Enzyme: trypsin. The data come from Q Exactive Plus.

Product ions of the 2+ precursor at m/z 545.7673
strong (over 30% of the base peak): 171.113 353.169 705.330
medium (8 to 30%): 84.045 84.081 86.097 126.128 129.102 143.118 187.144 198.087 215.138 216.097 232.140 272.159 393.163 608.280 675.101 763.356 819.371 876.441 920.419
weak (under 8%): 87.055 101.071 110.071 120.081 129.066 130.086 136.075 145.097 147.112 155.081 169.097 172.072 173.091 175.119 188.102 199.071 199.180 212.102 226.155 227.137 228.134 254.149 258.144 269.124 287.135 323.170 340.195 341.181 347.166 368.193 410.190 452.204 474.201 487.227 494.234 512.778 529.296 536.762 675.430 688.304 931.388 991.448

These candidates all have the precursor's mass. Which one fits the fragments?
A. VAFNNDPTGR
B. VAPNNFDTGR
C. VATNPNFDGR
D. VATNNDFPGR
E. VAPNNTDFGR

Candidate C, VATNPNFDGR.

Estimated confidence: 99%
Identified fragments: 175.119 [y1]; 232.140 [y2]; 347.166 [y3]; 494.234 [y4]; 608.280 [y5]; 705.330 [y6]; 353.169 [y6^2+]; 819.371 [y7]; 410.190 [y7^2+]; 920.419 [y8]; 991.448 [y9]; 171.113 [b2]; 272.159 [b3]; 688.304 [y6-17]; 452.204 [y8-17^2+]; 487.227 [y9-18^2+]; 254.149 [b3-18]; 368.193 [b4-18]; 143.118 [a2]; 536.762 [precursor-18^2+]; 145.097 [internal AT-28]; 155.081 [internal AT-18]; 173.091 [internal AT]; 188.102 [internal TN-28]; 198.087 [internal TN-18]; 212.102 [internal NP]; 216.097 [internal TN]; 269.124 [internal ATN-18]; 287.135 [internal ATN]; 474.201 [internal PNFD]; 87.055 [Imm-N]; 120.081 [Imm-F]